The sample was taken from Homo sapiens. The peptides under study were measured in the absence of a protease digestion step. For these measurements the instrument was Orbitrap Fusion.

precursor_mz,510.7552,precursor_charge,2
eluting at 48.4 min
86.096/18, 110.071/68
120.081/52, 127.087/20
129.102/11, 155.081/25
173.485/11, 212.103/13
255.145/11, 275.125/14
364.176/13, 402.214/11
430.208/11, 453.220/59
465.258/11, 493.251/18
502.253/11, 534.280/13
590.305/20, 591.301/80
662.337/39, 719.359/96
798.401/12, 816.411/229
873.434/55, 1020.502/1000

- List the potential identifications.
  {"FGPGAGGLHHA": 0.99}

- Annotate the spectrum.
  364.176 is y3 | 534.280 is y5 | 591.301 is y6 | 662.337 is y7 | 719.359 is y8 | 816.411 is y9 | 873.434 is y10 | 430.208 is b5 | 402.214 is a5 | 1020.502 is p | 212.103 is internal-GPG | 86.096 is immonium L/I | 110.071 is immonium H | 120.081 is immonium F

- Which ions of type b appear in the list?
  b5.